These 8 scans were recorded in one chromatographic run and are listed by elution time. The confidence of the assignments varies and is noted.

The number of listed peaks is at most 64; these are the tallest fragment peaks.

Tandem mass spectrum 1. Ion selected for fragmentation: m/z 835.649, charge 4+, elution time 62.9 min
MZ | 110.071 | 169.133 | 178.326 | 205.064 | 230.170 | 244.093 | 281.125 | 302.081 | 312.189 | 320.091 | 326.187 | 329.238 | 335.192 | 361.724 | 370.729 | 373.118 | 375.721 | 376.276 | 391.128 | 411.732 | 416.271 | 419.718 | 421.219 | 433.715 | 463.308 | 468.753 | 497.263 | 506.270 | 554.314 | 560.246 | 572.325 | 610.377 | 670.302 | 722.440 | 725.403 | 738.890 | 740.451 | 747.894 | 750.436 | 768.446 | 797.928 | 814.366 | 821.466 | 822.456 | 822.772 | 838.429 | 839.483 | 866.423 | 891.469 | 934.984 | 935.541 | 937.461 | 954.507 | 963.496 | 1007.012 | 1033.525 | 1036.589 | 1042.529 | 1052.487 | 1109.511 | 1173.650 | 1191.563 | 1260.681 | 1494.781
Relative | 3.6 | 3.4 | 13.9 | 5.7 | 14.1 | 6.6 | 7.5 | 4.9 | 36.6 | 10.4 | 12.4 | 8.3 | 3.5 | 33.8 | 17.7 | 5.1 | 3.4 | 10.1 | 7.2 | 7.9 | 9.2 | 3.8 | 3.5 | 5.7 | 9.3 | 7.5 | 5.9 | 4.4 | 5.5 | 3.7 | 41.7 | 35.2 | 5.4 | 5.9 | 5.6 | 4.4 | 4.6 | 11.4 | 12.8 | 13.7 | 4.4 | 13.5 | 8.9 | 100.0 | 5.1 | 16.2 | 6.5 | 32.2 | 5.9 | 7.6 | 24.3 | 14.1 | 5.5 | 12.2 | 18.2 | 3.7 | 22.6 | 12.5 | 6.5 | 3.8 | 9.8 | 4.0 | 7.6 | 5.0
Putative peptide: [TMT6plex]-VSSS[Phospho]PVAN[Deamidated]GM[Oxidation]ASGSSTVSFSHTLPDFSK[TMT6plex]
Chance of being right: 90%
Close rivals: nothing close
Monoisotopic mass: 3338.5783 Da
Measured neutral mass: 3338.567 Da
Order not fixed by the main ion series: S3-S4, P5-V6, S15-V17, S18-F19
Peaks accounted for: 110.071 [H immonium] | 205.064 [int(GM[Oxidation])] | 230.170 [intact tag] | 244.093 [int(AN[Deamidated]G)] | 312.189 [int(TLP)] | 320.091 [int(N[Deamidated]GM[Oxidation])] | 329.238 [b1] | 376.276 [y1] | 391.128 [int(AN[Deamidated]GM[Oxidation])] | 411.732 [y5++] | 416.271 [b2] | 463.308 [y2] | 572.325 [b4-H3PO4] | 610.377 [y3] | 670.302 [b4] | 725.403 [y4] | 738.890 [y11-H2O++] | 747.894 [y11++] | 768.446 [b6-H3PO4] | 822.456 [y5] | 838.429 [a6] | 839.483 [b7-H3PO4] | 866.423 [b6] | 891.469 [y14++] | 934.984 [y15++] | 935.541 [y6] | 937.461 [b7] | 954.507 [b8-H3PO4] | 963.496 [y16++] | 1007.012 [y17++] | 1033.525 [y18-H2O++] | 1036.589 [y7] | 1042.529 [y18++] | 1052.487 [b8] | 1109.511 [b9] | 1173.650 [y8] | 1260.681 [y9] | 1494.781 [y11]

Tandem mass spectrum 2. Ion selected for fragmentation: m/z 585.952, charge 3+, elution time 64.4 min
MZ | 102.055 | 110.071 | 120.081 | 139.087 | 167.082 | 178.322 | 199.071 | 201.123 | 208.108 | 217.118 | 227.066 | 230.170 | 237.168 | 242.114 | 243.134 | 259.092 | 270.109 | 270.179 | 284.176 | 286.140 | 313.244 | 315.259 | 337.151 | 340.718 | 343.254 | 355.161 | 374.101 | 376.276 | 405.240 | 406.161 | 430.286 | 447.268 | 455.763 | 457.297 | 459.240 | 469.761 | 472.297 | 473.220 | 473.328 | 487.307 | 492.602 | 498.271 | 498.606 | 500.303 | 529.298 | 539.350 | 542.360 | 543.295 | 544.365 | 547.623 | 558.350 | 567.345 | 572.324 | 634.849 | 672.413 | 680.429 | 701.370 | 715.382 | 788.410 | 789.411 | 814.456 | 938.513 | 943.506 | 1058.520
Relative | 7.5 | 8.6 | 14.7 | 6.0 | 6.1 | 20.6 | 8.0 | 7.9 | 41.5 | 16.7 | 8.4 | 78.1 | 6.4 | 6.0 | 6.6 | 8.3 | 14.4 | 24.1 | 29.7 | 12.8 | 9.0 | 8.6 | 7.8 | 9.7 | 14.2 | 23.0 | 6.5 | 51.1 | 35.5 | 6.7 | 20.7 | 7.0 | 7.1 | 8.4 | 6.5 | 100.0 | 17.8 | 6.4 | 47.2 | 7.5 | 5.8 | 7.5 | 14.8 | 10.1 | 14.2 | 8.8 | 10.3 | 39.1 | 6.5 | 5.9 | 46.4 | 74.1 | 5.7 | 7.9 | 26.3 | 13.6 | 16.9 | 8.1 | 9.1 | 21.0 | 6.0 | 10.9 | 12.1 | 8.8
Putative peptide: [TMT6plex]-LSHIEEFISSS[Phospho]PT
Chance of being right: 85%
Close rivals: [TMT6plex]-LSHIEEFISS[Phospho]SPT, probability 5%; [TMT6plex]-LSHIEEFIS[Phospho]SSPT, probability 5%
Monoisotopic mass: 1754.8331 Da
Measured neutral mass: 1754.834 Da
Order not fixed by the main ion series: I8-S11, P12-T13
Peaks accounted for, assuming the first: 102.055 [y1-H2O] | 110.071 [H immonium] | 120.081 [F immonium] | 217.118 [y2] | 230.170 [intact tag] | 284.176 [b3++] | 286.140 [y3-H3PO4] | 315.259 [a1] | 340.718 [b4++] | 343.254 [b1] | 405.240 [b5++] | 406.161 [int(EEF)] | 430.286 [b2] | 469.761 [b6++] | 539.350 [a3] | 543.295 [b7++] | 567.345 [b3] | 680.429 [b4] | 938.513 [b6]

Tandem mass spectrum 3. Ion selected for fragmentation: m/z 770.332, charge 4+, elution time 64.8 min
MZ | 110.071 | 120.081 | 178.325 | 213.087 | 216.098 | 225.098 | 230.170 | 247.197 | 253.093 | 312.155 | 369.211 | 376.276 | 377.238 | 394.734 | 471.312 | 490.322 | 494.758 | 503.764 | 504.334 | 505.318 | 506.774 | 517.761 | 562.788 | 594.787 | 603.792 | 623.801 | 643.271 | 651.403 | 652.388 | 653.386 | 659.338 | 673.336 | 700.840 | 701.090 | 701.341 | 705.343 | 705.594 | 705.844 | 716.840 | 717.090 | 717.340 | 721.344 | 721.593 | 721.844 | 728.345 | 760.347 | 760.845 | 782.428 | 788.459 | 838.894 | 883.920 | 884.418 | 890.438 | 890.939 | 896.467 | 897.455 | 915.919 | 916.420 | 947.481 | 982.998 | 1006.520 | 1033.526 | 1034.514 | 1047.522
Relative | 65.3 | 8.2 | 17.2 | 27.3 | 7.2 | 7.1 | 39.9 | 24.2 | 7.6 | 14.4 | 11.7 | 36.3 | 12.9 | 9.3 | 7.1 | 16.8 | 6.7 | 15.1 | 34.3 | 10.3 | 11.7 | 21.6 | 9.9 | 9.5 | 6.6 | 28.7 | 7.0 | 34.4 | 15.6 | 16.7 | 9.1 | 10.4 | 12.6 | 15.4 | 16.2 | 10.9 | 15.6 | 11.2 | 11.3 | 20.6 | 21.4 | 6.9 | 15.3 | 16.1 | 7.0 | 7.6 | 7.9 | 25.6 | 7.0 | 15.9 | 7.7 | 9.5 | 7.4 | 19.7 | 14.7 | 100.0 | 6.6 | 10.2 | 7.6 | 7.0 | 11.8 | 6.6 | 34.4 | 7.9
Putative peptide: [TMT6plex]-FIYEN[Deamidated]HPDVFS[Phospho]DS[Phospho]SM[Oxidation]DHFQK[TMT6plex]
Chance of being right: 90%
Close rivals: nothing close
Monoisotopic mass: 3077.2961 Da
Measured neutral mass: 3077.299 Da
Order not fixed by the main ion series: P7-D8, F10-D16
Peaks accounted for: 110.071 [H immonium] | 120.081 [F immonium] | 213.087 [int(PD)] | 225.098 [int(N[Deamidated]H-CO)] | 230.170 [intact tag] | 253.093 [int(N[Deamidated]H)] | 312.155 [int(PDV)] | 376.276 [y1] | 377.238 [b1] | 394.734 [y4++] | 490.322 [b2] | 504.334 [y2] | 517.761 [b6++] | 603.792 [y8-H3PO4++] | 623.801 [b8++] | 651.403 [y3] | 653.386 [b3] | 673.336 [b9++] | 782.428 [b4] | 788.459 [y4] | 838.894 [b12-H3PO4++] | 897.455 [b5] | 1006.520 [a6] | 1034.514 [b6]

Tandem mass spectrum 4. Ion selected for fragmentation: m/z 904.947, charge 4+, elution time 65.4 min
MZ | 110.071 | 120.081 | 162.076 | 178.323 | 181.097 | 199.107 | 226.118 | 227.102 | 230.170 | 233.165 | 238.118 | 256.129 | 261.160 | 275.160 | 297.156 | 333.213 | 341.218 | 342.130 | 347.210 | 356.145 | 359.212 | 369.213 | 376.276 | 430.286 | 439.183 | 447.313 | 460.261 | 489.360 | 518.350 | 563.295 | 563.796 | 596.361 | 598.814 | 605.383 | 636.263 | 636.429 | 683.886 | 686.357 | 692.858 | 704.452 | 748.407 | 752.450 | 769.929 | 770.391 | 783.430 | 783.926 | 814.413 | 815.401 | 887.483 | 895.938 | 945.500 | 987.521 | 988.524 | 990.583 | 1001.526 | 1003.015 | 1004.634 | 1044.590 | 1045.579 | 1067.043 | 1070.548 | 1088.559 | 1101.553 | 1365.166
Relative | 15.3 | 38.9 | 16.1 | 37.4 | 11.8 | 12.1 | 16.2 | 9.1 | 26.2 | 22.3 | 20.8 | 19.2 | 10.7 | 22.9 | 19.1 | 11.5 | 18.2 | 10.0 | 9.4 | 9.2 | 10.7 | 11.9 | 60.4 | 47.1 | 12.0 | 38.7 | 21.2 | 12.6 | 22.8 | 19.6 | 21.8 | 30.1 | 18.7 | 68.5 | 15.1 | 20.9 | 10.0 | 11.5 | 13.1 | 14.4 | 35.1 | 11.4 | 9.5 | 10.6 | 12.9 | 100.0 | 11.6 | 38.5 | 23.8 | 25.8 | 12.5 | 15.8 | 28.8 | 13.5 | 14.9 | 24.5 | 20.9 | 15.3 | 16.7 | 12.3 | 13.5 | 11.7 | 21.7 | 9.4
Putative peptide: [TMT6plex]-TVPS[Phospho]PPISPQALVEGEN[Deamidated]DEQSSPDQVSAAK[TMT6plex]
Chance of being right: 50%
Close rivals: [TMT6plex]-TVPS[Phospho]PPISPQALVEGENDEQSSPDQVSAAK[TMT6plex] isolated at M+1, probability 20%; [TMT6plex]-TVPS[Phospho]PPISPQALVEGENDEQ[Deamidated]SSPDQVSAAK[TMT6plex], probability 10%
Measured neutral mass: 3615.759 Da
Peaks accounted for, assuming the first: 230.170 [intact tag] | 297.156 [int(PQA)] | 376.276 [y1] | 430.286 [b2] | 447.313 [y2] | 518.350 [y3] | 596.361 [b4-H3PO4] | 605.383 [y4] | 704.452 [y5] | 990.583 [b8-H3PO4] | 1001.526 [b7] | 1044.590 [y8] | 1070.548 [b8-H2O] | 1088.559 [b8] | 1365.166 [y24++]

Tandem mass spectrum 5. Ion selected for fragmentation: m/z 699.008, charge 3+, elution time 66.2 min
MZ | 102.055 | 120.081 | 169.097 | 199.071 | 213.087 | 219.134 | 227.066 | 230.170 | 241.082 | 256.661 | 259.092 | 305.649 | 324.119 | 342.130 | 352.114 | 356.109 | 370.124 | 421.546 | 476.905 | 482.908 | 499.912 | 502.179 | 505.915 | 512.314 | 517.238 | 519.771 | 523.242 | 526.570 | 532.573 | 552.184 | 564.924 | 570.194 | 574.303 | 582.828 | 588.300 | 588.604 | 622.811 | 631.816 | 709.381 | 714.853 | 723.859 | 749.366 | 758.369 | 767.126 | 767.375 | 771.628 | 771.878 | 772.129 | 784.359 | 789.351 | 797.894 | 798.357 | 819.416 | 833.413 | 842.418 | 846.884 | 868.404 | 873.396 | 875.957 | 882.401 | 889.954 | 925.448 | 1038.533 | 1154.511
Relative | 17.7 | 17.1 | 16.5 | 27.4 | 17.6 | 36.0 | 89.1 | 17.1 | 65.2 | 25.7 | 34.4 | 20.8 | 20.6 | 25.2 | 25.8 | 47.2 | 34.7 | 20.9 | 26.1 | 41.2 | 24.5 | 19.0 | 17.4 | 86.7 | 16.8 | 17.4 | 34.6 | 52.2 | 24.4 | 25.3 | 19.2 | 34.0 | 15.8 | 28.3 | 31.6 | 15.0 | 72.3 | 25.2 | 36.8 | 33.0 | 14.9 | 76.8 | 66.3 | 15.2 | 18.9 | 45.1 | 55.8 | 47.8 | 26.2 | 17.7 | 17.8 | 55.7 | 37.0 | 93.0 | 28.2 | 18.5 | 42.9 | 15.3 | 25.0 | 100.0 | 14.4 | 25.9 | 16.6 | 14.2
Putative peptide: [TMT6plex]-RGS[Phospho]PAFLHSPSC[Methylthio]PAIIS
Chance of being right: 99%
Close rivals: nothing close
Monoisotopic mass: 2093.9995 Da
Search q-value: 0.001
Measured neutral mass: 2094.002 Da
Order not fixed by the main ion series: R1-S3, P4-F6, P10-S11, I16-S17
Peaks accounted for: 120.081 [F immonium] | 169.097 [int(PA)] | 219.134 [y2] | 230.170 [intact tag] | 256.661 [b3-H3PO4++] | 305.649 [b3++] | 502.179 [int(PSC[Methylthio]PA)] | 512.314 [b3-H3PO4] | 519.771 [b7++] | 582.828 [b9-H3PO4++] | 588.300 [b8++] | 622.811 [b9-H2O++] | 631.816 [b9++] | 714.853 [b11-H2O++] | 723.859 [b11++] | 749.366 [b12-H3PO4++] | 789.351 [b12-H2O++] | 797.894 [b13-H3PO4++] | 798.357 [b12++] | 833.413 [b14-H3PO4++] | 846.884 [b13++] | 873.396 [b14-H2O++] | 882.401 [b14++] | 889.954 [b15-H3PO4++] | 925.448 [b6] | 1038.533 [b7]

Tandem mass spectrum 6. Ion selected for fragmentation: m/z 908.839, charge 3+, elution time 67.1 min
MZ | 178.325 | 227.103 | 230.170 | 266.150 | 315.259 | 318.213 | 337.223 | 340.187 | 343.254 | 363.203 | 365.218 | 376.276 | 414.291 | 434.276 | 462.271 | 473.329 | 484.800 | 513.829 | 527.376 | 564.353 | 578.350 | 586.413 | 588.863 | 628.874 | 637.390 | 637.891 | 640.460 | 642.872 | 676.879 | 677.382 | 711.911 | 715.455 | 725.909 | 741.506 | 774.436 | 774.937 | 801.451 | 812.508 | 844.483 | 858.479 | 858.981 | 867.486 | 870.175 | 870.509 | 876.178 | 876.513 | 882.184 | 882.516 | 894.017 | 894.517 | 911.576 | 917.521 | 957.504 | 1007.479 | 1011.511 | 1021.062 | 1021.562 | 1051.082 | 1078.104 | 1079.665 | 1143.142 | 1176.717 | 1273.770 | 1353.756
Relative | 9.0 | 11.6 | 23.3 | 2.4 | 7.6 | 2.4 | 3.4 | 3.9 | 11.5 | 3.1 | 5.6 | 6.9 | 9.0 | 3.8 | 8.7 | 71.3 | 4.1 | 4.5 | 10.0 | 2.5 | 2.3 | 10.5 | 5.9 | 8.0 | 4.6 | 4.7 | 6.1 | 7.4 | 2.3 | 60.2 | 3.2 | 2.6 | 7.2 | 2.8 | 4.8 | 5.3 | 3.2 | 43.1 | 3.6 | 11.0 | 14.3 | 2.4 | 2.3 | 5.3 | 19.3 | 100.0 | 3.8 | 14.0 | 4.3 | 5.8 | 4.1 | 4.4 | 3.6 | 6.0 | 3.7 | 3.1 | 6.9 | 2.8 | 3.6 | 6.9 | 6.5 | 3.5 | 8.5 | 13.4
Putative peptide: [TMT6plex]-IAIIT[Phospho]Q[Deamidated]REESPPPAVPEIPK[TMT6plex]
Chance of being right: 90%
Close rivals: nothing close
Monoisotopic mass: 2723.4916 Da
Measured neutral mass: 2723.495 Da
Order not fixed by the main ion series: T5-S10, P13-A14
Peaks accounted for: 227.103 [int(PE)] | 230.170 [intact tag] | 266.150 [int(PPA)] | 315.259 [a1] | 340.187 [int(PEI)] | 343.254 [b1] | 363.203 [int(PPPA)] | 365.218 [int(PPAV)] | 376.276 [y1] | 414.291 [b2] | 462.271 [int(PPPAV)] | 473.329 [y2] | 527.376 [b3] | 586.413 [y3] | 588.863 [y9++] | 628.874 [y10-NH3++] | 637.390 [y10++] | 637.891 [y10++ isotope] | 640.460 [b4] | 677.382 [b10-H3PO4++] | 715.455 [y4] | 725.909 [b11-H3PO4++] | 774.436 [b12-H3PO4++] | 774.937 [b12-H3PO4++ isotope] | 812.508 [y5] | 858.479 [b14-H3PO4++] | 858.981 [b14-H3PO4++ isotope] | 876.178 [prec-H3PO4+++] | 911.576 [y6] | 1021.062 [b17-H3PO4++] | 1021.562 [b17-H3PO4++ isotope] | 1079.665 [y8] | 1176.717 [y9] | 1273.770 [y10] | 1353.756 [b10-H3PO4]

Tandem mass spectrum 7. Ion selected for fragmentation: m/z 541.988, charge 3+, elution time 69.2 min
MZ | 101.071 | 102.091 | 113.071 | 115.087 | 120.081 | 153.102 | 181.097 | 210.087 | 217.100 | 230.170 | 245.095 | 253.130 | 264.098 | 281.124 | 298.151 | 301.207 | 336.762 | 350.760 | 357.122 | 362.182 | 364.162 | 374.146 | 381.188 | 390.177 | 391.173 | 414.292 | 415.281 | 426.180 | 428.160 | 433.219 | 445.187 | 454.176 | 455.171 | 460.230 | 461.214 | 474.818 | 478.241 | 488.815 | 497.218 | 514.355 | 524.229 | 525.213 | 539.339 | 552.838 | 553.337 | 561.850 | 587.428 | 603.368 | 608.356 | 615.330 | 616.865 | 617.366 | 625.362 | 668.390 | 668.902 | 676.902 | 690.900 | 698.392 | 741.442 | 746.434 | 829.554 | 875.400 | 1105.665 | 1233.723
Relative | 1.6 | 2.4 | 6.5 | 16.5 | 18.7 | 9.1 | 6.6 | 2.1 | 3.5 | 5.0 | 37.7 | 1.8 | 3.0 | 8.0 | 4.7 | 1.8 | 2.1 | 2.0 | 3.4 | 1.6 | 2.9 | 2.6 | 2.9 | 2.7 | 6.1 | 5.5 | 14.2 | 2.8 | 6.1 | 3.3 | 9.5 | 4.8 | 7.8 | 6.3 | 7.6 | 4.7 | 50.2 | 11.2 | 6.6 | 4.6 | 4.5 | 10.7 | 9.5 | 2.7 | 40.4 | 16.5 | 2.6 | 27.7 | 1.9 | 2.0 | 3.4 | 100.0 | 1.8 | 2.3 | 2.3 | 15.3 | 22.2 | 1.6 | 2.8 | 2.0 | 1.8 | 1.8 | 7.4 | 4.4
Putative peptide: no reliable match
Measured neutral mass: 1622.942 Da

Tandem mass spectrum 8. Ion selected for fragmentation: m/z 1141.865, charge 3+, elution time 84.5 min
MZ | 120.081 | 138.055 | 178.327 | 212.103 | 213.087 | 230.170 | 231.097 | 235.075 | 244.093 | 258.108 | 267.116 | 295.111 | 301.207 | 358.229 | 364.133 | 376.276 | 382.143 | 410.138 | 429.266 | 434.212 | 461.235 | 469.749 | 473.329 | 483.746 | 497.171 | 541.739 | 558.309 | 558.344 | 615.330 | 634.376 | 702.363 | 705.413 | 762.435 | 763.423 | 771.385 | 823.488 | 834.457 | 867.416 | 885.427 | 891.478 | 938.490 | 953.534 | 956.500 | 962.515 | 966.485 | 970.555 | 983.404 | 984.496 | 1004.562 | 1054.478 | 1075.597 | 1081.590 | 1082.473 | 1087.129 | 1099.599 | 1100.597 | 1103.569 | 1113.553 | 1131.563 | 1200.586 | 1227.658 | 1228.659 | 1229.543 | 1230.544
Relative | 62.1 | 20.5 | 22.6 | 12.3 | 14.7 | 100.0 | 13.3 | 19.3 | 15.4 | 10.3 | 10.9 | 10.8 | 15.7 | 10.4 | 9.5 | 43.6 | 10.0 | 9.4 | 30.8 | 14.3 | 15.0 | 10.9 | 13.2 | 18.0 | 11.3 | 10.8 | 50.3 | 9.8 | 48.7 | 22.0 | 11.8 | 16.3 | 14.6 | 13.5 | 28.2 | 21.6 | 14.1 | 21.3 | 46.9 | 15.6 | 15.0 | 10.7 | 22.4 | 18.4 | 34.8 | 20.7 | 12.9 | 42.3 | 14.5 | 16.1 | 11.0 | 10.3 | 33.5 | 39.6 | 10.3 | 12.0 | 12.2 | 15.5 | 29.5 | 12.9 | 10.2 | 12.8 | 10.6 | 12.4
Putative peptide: [TMT6plex]-AGAEGSS[Phospho]NVFSM[Oxidation]FDQTQIQEFK[TMT6plex]EAFT
Chance of being right: 85%
Close rivals: nothing close
Monoisotopic mass: 3422.5783 Da
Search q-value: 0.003
Measured neutral mass: 3422.573 Da
Order not fixed by the main ion series: S7-N8, S11-T26
Peaks accounted for: 120.081 [F immonium] | 230.170 [intact tag] | 258.108 [int(GAE)] | 301.207 [b1] | 358.229 [b2] | 364.133 [int(FSM[Oxidation]-H2O)] | 382.143 [int(FSM[Oxidation])] | 410.138 [int(M[Oxidation]FD)] | 429.266 [b3] | 497.171 [int(SM[Oxidation]FD)] | 558.309 [b4] | 558.344 [int(K[TMT6plex]EA)] | 615.330 [b5] | 634.376 [int(EFK[TMT6plex])] | 702.363 [b6] | 705.413 [int(FK[TMT6plex]EA)] | 762.435 [int(QEFK[TMT6plex])] | 763.423 [int(EFK[TMT6plex]E)] | 771.385 [b7-H3PO4] | 885.427 [b8-H3PO4] | 953.534 [y6-H2O] | 983.404 [b8] | 984.496 [b9-H3PO4] | 1054.478 [a9] | 1082.473 [b9] | 1131.563 [b10-H3PO4] | 1229.543 [b10] | 1230.544 [b10 isotope]

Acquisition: Species of origin: Mus musculus. Sample conditions: strain: C57BL/6J; material: quadriceps muscle; extract: TiO2 phosphopeptide enrichment (acetyl-lysine flow-through); sex: male; mixed groups: young, aged, aged + Corylin, pooled reference. The digesting enzyme was trypsin. Tandem mass spectra were obtained on Orbitrap Fusion Lumos.